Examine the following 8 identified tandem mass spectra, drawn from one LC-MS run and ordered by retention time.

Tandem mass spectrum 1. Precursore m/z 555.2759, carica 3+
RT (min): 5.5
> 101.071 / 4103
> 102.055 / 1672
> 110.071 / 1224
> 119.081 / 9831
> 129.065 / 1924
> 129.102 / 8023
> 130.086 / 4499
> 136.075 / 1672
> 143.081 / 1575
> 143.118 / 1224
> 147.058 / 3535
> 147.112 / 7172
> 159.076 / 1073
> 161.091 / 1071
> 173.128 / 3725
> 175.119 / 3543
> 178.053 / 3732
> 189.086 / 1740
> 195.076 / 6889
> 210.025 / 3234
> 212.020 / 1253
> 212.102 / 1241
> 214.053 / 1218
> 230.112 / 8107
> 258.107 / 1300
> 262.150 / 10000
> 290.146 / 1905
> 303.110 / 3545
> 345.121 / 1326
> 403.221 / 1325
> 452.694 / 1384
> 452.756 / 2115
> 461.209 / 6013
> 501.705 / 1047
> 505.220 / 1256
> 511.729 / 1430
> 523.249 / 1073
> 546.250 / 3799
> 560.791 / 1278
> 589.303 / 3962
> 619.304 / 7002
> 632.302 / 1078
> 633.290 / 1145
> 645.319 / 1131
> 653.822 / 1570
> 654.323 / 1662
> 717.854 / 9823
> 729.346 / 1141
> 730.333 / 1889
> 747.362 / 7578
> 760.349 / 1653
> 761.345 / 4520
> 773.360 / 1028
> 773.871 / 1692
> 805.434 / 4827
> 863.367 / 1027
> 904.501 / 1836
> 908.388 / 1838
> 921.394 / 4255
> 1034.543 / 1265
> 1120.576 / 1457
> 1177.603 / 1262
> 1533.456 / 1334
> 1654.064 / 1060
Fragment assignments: 717.854: y14++; 230.112: b2; 129.102: y1-H2O; 147.112: y1; 805.434: y7; 130.086: y1-NH3; 101.071: imm Q; 589.303: y11++; 452.756: y8++; 904.501: y8; 102.055: imm E; 654.323: y12++ M+1; 653.822: y12++; 1120.576: y10; 403.221: y7++; 258.107: GAE internal; 560.791: y10++; 1177.603: y11; 212.102: b2-H2O; 645.319: y12-NH3++; 773.360: y15-NH3++
Possible sequences: {"TQGAEGSEVSNKDTLK": 0.90}
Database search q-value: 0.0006; Source protein: Myosin-I heavy chain (myoI, Q9U1M8); Order not fixed by the main ion series: T1-Q2, G3-A4, S7-E8, S10-L15

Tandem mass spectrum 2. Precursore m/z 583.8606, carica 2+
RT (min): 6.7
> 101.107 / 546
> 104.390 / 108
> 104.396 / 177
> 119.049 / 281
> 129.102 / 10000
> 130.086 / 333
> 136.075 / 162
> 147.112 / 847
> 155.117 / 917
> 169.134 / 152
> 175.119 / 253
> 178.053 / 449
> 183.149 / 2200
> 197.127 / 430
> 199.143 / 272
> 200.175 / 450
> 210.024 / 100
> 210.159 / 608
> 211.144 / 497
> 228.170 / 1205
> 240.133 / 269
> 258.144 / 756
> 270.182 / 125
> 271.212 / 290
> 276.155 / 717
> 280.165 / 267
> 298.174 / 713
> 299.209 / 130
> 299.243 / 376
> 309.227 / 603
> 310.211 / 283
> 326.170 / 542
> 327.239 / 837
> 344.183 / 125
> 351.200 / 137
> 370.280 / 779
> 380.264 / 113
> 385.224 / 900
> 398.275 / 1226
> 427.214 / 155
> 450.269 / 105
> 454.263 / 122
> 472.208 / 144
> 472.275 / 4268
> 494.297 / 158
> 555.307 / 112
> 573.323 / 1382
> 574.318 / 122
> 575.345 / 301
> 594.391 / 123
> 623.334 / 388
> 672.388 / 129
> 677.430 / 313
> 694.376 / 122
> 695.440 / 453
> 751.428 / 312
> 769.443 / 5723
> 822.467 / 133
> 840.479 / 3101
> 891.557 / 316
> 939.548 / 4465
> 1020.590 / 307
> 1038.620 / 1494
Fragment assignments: 129.102: y1-H2O; 769.443: y7; 939.548: y9; 472.275: y4; 840.479: y8; 1038.620: y10; 573.323: y5; 398.275: b4; 228.170: b2; 385.224: y7++; 147.112: y1; 327.239: b3; 370.280: a4; 258.144: y2-H2O; 276.155: y2; 298.174: PVT internal; 210.159: b2-H2O; 309.227: b3-H2O; 101.107: a1; 326.170: PVE internal; 211.144: b2-NH3; 695.440: b7; 200.175: a2; 197.127: PV internal; 623.334: PVTPVE internal; 299.243: a3; 130.086: y1-NH3; 891.557: b9; 677.430: b7-H2O; 751.428: y7-H2O; 575.345: p-NH3++; 310.211: b3-NH3; 199.143: VV internal; 280.165: PVT-H2O internal; 494.297: PVTPV internal; 427.214: TPVE internal; 169.134: PV-CO internal; 822.467: y8-H2O; 672.388: y6; 270.182: VVA internal; 594.391: b6; 454.263: y4-H2O; 380.264: b4-H2O; 555.307: y5-H2O
Possible sequences: {"KVVAPVTPVEK": 0.99}
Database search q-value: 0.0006; Source protein: Large ribosomal subunit protein eL6 (rpl6, Q54D63); Order not fixed by the main ion series: P8-V9

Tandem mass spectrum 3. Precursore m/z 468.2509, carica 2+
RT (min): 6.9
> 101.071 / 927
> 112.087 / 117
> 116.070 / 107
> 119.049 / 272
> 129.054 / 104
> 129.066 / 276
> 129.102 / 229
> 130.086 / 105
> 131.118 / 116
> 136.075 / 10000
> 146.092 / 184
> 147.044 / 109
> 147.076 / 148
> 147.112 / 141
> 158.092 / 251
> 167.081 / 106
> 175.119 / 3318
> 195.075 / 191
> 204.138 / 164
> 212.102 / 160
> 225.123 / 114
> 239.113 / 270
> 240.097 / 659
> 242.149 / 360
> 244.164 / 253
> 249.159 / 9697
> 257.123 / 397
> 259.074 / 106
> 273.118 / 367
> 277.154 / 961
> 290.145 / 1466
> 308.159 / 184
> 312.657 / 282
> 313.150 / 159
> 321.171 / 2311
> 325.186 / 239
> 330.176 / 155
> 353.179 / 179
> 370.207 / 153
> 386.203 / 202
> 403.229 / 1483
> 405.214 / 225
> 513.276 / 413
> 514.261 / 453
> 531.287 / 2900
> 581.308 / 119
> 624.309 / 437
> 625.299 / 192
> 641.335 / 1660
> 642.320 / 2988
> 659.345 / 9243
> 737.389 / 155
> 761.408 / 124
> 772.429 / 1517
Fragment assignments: 136.075: imm Y; 249.159: a2; 659.345: y5; 175.119: y1; 642.320: y5-NH3; 531.287: y4; 321.171: y5-H2O++; 641.335: y5-H2O; 772.429: y6; 403.229: y3; 290.145: y2; 277.154: b2; 101.071: imm Q; 514.261: y4-NH3; 513.276: y4-H2O; 257.123: QQ internal; 273.118: y2-NH3; 242.149: IQ internal; 158.092: y1-NH3; 405.214: b3; 386.203: y3-NH3; 330.176: y5++; 370.207: IQQ internal; 112.087: imm R-NH3
Possible sequences: {"YIQQIDR": 0.99}
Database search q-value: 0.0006; Order not fixed by the main ion series: none

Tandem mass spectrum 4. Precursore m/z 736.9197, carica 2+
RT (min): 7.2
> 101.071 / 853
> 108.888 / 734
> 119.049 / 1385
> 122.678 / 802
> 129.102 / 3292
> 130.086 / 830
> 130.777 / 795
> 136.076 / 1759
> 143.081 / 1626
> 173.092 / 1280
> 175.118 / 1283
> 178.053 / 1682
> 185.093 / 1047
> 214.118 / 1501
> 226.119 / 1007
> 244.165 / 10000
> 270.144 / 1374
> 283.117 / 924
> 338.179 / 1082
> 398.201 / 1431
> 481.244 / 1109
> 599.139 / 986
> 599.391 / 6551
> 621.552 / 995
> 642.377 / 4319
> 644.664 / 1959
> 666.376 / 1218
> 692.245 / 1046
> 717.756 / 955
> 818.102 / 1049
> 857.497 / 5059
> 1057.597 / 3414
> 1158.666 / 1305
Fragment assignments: 244.165: y2; 857.497: y8; 642.377: y6; 129.102: y1-H2O; 143.081: b2; 214.118: b3; 398.201: b5-H2O; 1158.666: y11; 173.092: AT internal; 130.086: y1-NH3
Possible sequences: {"AAATTTVSKPTSLPK": 0.90}
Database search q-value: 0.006; Source protein: Poly [ADP-ribose] polymerase (DDB_G0286613, Q54LJ4); Order not fixed by the main ion series: T5-V7, S8-K9, P10-L13, P14-K15

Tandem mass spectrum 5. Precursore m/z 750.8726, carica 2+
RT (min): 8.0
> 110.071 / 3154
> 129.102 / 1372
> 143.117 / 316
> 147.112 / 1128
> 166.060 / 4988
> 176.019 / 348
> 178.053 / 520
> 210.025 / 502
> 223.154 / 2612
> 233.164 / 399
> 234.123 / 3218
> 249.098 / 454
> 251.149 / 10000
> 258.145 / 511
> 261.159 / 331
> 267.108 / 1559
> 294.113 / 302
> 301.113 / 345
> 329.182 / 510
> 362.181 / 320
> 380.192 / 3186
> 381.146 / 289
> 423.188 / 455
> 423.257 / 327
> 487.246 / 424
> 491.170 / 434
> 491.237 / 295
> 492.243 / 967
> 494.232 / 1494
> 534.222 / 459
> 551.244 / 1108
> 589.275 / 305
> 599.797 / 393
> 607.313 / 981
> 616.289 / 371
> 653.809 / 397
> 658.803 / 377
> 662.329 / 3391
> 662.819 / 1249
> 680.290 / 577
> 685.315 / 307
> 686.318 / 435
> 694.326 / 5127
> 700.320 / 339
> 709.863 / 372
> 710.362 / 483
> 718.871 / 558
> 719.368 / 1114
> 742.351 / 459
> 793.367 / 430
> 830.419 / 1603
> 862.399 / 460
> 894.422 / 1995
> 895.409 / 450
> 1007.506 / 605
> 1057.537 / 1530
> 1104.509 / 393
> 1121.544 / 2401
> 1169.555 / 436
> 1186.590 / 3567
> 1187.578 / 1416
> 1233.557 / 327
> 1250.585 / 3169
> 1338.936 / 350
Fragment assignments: 251.149: b2; 694.326: y11++; 1186.590: y10-CH4SO; 662.329: y11-CH4SO++; 380.192: b3; 1250.585: y10; 110.071: imm H; 223.154: a2; 1121.544: y9; 894.422: y7; 830.419: y7-CH4SO; 267.108: HE internal; 494.232: b4; 129.102: y1-H2O; 147.112: y1; 551.244: y4; 607.313: b5; 1007.506: y8; 680.290: y5; 718.871: p-CH4SO++; 258.145: y2-H2O; 329.182: NLT internal; 534.222: y4-NH3; 742.351: p-NH3++; 423.188: y3; 249.098: HE-H2O internal; 793.367: y6; 487.246: y4-CH4SO; 1104.509: y9-NH3; 616.289: y5-CH4SO; 1233.557: y10-NH3; 362.181: b3-H2O; 685.315: y11-H2O++
Possible sequences: {"IHENLTLEQM(+15.99)EK": 0.99}
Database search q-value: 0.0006; Source protein: Actin-binding protein F (abpF, Q54ET6); Order not fixed by the main ion series: M10-E11

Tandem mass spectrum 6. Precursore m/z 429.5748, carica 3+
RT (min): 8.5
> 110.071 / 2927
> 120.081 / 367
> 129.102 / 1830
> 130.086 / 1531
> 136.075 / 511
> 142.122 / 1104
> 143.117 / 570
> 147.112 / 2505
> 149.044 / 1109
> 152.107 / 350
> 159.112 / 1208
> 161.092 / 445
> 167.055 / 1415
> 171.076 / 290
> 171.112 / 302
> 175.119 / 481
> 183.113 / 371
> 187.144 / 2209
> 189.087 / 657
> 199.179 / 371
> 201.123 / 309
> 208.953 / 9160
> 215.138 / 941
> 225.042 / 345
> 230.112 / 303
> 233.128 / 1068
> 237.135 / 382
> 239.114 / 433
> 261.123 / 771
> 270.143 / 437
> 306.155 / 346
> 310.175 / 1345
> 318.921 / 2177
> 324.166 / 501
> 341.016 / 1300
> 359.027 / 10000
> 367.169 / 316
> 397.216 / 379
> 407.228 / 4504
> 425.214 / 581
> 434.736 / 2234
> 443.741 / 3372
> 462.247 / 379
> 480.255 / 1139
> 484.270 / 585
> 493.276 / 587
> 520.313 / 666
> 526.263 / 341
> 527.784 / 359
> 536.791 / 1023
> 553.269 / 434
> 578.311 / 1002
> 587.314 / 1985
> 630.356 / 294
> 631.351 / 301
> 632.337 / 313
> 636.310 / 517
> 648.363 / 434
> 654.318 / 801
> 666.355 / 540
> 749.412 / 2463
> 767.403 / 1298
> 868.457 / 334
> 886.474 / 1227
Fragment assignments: 407.228: y3; 443.741: y7++; 110.071: imm H; 147.112: y1; 749.412: y6; 434.736: y7-H2O++; 187.144: a2; 587.314: y10++; 129.102: y1-H2O; 130.086: y1-NH3; 310.175: y2; 767.403: b7; 886.474: y7; 480.255: HTQI internal; 233.128: PY-CO internal; 536.791: y9++; 578.311: y10-H2O++; 215.138: b2; 261.123: PY internal; 520.313: y4; 189.087: TS internal; 493.276: y8++; 484.270: y8-H2O++; 425.214: TSVH internal; 136.075: imm Y; 324.166: SVH internal; 161.092: TS-CO internal; 239.114: HT internal; 237.135: VH internal; 527.784: y9-H2O++; 306.155: SVH-H2O internal; 868.457: y7-H2O; 367.169: HTQ internal; 230.112: TQ internal; 171.076: TS-H2O internal
Possible sequences: {"ITSVHTQIPYK": 0.99}
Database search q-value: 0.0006; Source protein: Putative phagocytic receptor 1a (phg1a, Q55FP0); Order not fixed by the main ion series: T6-Q7

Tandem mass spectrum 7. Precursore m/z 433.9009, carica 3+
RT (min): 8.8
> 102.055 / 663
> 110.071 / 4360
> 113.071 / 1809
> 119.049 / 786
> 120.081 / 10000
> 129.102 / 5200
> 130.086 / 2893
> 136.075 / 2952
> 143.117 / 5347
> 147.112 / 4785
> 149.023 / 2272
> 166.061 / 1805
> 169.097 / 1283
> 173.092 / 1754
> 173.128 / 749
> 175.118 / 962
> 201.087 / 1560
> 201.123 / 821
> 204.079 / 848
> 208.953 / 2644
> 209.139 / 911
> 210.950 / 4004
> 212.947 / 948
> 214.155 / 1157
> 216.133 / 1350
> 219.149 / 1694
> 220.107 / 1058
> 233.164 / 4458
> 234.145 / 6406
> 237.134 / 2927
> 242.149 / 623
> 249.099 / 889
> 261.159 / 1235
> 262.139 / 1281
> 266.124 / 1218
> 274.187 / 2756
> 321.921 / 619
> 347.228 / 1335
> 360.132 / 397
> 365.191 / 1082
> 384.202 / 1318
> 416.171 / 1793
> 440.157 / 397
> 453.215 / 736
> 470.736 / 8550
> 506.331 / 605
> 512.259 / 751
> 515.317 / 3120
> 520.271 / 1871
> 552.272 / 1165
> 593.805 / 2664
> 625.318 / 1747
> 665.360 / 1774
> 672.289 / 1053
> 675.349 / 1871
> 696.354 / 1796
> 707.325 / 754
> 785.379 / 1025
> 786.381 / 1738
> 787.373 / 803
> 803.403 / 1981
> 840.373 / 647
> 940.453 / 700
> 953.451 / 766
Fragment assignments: 120.081: imm F; 470.736: y8++; 234.145: y2; 129.102: y1-H2O; 147.112: y1; 233.164: a2; 110.071: imm H; 515.317: y5; 237.134: VH internal; 130.086: y1-NH3; 593.805: y10++; 803.403: y7; 520.271: y9++; 675.349: y6; 786.381: y7-NH3; 216.133: y2-H2O; 347.228: y3; 384.202: FVH internal; 169.097: PA internal; 261.159: b2; 266.124: HQ internal; 365.191: VHQ internal; 785.379: b6; 209.139: VH-CO internal; 201.123: y4-NH3++; 512.259: FVHQ internal; 940.453: y8
Possible sequences: {"LFVHQC(+57.02)PAISK": 0.99}
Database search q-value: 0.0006; Source protein: J domain-containing protein (dnajc13, Q54LZ3); Order not fixed by the main ion series: P7-A8

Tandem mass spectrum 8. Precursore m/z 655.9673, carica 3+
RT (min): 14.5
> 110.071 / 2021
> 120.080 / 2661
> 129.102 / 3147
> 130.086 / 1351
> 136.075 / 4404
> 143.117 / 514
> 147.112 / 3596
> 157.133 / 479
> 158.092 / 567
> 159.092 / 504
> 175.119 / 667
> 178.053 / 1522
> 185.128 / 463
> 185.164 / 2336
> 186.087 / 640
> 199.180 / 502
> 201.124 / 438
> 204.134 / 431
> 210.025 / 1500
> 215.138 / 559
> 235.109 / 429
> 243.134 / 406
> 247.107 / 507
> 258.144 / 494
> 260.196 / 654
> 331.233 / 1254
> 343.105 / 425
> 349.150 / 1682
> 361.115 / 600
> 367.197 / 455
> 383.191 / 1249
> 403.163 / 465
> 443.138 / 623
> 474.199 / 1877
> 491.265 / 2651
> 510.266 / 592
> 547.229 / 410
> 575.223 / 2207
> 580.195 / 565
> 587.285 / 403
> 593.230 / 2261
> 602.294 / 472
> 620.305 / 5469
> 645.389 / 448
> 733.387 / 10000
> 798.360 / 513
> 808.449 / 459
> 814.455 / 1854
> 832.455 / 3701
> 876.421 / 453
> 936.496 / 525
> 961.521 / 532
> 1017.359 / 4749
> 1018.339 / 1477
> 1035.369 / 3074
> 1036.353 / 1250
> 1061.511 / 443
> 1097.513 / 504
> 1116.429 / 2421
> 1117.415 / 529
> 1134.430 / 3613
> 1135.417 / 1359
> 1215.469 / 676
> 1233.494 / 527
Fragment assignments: 733.387: y6; 620.305: y5; 1017.359: b8-H2O; 136.075: imm Y; 832.455: y7; 1134.430: b9; 147.112: y1; 129.102: y1-H2O; 1035.369: b8; 491.265: y4; 1116.429: b9-H2O; 593.230: b4; 575.223: b4-H2O; 110.071: imm H; 474.199: IEC(+57.02)A internal; 814.455: y7-H2O; 130.086: y1-NH3; 331.233: y3; 260.196: y2; 443.138: PDDD internal; 361.115: EC(+57.02)A internal; 215.138: IE-CO internal; 1233.494: b10; 157.133: AI-CO internal; 602.294: y5-H2O; 403.163: b6++; 185.128: AI internal; 367.197: y6++; 343.105: EC(+57.02)A-H2O internal; 243.134: IE internal
Possible sequences: {"EYYHPDDDVVIEC(+57.02)AIK": 0.99}
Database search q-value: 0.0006; Source protein: Actin-binding protein F (abpF, Q54ET6); Order not fixed by the main ion series: E1-H4, P5-D6

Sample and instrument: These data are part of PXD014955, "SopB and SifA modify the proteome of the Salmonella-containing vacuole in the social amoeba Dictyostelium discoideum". Species listed for the study: Dictyostelium discoideum and Salmonella enterica subsp. enterica serovar Typhimurium str. 14028S. Conditions of this sample: fraction: gel slice 1. The enzyme used for digestion was trypsin. The mass spectrometer used was Q Exactive, with HCD as the fragmentation method.